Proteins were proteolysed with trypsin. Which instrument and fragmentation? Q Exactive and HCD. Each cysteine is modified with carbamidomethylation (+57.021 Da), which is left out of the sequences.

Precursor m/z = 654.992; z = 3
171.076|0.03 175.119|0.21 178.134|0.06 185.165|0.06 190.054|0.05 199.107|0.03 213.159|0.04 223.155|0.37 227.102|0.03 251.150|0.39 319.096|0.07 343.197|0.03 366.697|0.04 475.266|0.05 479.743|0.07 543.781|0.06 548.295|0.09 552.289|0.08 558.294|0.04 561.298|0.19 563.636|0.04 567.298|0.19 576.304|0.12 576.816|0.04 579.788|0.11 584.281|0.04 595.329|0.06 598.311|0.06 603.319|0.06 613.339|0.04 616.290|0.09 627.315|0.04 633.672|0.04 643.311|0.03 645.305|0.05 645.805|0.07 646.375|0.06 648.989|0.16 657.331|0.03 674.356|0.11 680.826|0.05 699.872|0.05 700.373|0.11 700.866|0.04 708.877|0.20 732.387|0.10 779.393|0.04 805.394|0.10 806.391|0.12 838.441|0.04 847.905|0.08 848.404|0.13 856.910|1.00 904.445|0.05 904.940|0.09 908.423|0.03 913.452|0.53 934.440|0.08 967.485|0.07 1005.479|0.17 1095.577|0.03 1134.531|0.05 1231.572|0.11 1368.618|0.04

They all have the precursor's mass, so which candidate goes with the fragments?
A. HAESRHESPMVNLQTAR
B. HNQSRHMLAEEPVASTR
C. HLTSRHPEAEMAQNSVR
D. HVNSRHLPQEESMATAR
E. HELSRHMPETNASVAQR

Option C: HLTSRHPEAEMAQNSVR. Number of matched b and y ions: 3 for A, 2 for B, 22 for C, 2 for D and 2 for E.

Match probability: 99%
Annotated peaks: {"y1": 175.119, "internal-PE-CO": 199.107, "a2": 223.155, "internal-PE": 227.102, "b2": 251.150, "b6++": 366.697, "y4": 475.266, "b8++": 479.743, "b10++": 579.788, "b5": 595.329, "y5": 603.319, "y11++": 616.290, "b11++": 645.305, "b11++ M+1": 645.805, "parent-H2O+++": 648.989, "y6-NH3": 657.331, "y6": 674.356, "b12++": 680.826, "b6": 732.387, "y7": 805.394, "y14++": 806.391, "y15-H2O++": 847.905, "y15-NH3++": 848.404, "y15++": 856.910, "y16-H2O++": 904.445, "y16-NH3++": 904.940, "y16++": 913.452, "y8": 934.440, "y9": 1005.479, "y10": 1134.531, "y11": 1231.572, "y12": 1368.618}